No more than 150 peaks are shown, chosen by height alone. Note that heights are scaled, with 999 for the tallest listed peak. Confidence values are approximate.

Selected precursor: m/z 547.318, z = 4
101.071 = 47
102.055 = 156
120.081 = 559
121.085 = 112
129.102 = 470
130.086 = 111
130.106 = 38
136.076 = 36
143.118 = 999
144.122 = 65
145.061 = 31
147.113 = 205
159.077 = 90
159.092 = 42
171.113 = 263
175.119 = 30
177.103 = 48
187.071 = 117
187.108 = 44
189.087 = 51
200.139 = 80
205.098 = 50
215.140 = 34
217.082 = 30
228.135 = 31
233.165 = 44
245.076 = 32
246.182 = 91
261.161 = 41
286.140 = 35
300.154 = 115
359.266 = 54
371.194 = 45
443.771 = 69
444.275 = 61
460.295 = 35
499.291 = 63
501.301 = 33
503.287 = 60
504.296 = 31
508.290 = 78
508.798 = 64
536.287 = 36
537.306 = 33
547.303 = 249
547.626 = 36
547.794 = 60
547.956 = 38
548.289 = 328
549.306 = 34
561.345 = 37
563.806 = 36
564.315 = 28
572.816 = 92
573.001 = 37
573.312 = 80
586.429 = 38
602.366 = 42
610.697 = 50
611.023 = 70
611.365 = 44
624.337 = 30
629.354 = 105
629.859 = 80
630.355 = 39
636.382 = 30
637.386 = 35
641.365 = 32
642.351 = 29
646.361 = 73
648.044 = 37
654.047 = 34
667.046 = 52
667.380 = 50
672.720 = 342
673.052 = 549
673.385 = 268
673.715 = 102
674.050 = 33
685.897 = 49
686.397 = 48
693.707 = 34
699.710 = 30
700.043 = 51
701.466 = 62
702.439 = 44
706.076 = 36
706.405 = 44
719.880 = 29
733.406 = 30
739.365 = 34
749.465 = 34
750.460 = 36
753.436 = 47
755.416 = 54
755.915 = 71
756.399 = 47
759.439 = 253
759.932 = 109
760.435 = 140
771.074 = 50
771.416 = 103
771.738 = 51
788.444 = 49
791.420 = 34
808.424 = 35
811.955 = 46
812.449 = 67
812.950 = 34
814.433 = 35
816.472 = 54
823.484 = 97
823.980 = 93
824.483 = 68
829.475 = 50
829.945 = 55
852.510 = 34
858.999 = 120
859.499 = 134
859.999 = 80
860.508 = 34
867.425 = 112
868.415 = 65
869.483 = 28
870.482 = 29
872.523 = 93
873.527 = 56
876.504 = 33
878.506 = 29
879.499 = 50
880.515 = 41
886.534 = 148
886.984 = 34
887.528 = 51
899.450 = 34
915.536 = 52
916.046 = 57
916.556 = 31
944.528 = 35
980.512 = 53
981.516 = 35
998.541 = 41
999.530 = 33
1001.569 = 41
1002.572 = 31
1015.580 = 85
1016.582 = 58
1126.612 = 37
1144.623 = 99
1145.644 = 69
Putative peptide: AVGEIAKFLIEEGQDKVLVK
Probability correct: 0.99
Lower-ranked matches: none
Mods: none
Chemical formula: C100H168N24O30
Calculated mass: 2185.2358 Da
Matched intensity: 62%
Protein match: GreA/GreB family elongation factor (Amuc_0531, B2UNZ9)
Location: 309-328
Organism: Akkermansia muciniphila
Precursor neutral mass: 2185.243 Da
Residues whose order the peaks leave open: A1-V2, G13-Q14, K16-V17
Peak annotations:
y1: 147.113
y2: 246.182
y3: 359.266
y5: 586.429
y6: 701.466
y8: 886.534
y8 2+: 443.771
y9: 1015.580
y9 2+: 508.290
y10: 1144.623
y10 2+: 572.816
y11 2+: 629.354
y12 2+: 685.897
y13 2+: 759.439
y14 2+: 823.484
y15 2+: 858.999
y15 3+: 573.001
y16 2+: 915.536
y16 3+: 610.697
y18 3+: 672.720
b2: 171.113
b3: 228.135
b8: 816.472
y1-H2O: 129.102
y1-NH3: 130.086
y9-NH3: 998.541
y9-H2O 2+: 499.291
y10-H2O: 1126.612
y10-H2O 2+: 563.806
b12-NH3 2+: 642.351
a2: 143.118
a3: 200.139
internal GE-CO: 159.077
internal GE: 187.071
internal FL-CO: 233.165
internal FL: 261.161
internal VGE: 286.140
internal GEI: 300.154
internal GEIA: 371.194
internal IAKF: 460.295
internal FLIE: 503.287
Imm-Q: 101.071
Imm-E: 102.055
Imm-F: 120.081
Imm-F M+1: 121.085
y1-H2O M+1: 130.106
a2 M+1: 144.122
y8 2+ M+1: 444.275
y10 2+ M+1: 573.312
y11 2+ M+1: 629.859
y18 3+ M+1: 673.052
y18 3+ M+2: 673.385
y18 3+ M+3: 673.715
y12 2+ M+1: 686.397
y14 2+ M+1: 823.980
y14 2+ M+2: 824.483
y15 2+ M+1: 859.499
y15 2+ M+2: 859.999
y15 2+ M+3: 860.508
y9 M+1: 1016.582

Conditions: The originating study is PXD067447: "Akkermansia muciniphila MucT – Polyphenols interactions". Organism: Akkermansia muciniphila ATCC BAA-835. Sample conditions: strain: MucT (ATCC BAA-835); material: cells; medium: basal medium; treatment: vehicle control; time: 12 h. Digest: trypsin. Mass spectrometer Orbitrap Exploris 480, fragmentation HCD.